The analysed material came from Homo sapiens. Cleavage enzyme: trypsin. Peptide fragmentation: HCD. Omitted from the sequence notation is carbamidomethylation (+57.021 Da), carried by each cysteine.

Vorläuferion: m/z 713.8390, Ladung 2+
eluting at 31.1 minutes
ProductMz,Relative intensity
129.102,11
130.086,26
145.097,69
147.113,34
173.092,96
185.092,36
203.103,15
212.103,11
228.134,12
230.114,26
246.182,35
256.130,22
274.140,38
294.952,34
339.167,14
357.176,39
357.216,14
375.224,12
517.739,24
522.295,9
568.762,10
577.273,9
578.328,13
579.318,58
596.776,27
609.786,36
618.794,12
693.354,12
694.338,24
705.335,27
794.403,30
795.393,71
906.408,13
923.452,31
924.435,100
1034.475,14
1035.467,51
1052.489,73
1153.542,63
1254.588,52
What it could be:
1. TATTQETDGFQ(deam)VK [99%]
Calculated mass: 1425.6624 Da; Mass error: +0.8 ppm; Intensity explained: 85%; Backbone bonds with an ion: 11 of 12; Observed mass: 1425.663 Da; Order not fixed by the main ion series: T1-A2
Marked peaks:
| m/z | ion |
|---|---|
| 147.113 | y1 |
| 246.182 | y2 |
| 375.224 | y3 |
| 522.295 | y4 |
| 579.318 | y5 |
| 694.338 | y6 |
| 795.393 | y7 |
| 924.435 | y8 |
| 1052.489 | y9 |
| 1153.542 | y10 |
| 577.273 | y10²⁺ |
| 1254.588 | y11 |
| 173.092 | b2 |
| 274.140 | b3 |
| 129.102 | y1-H2O |
| 130.086 | y1-NH3 |
| 357.216 | y3-H2O |
| 339.167 | y6-NH3²⁺ |
| 906.408 | y8-H2O |
| 1034.475 | y9-H2O |
| 1035.467 | y9-NH3 |
| 517.739 | y9-H2O²⁺ |
| 568.762 | y10-NH3²⁺ |
| 618.794 | y11-H2O²⁺ |
| 256.130 | b3-H2O |
| 357.176 | b4-H2O |
| 145.097 | a2 |
| 705.335 | precursor-NH3²⁺ |
| 185.092 | internal-TT-H2O |
| 203.103 | internal-TT |
| 212.103 | internal-TQ-H2O |
| 230.114 | internal-TQ |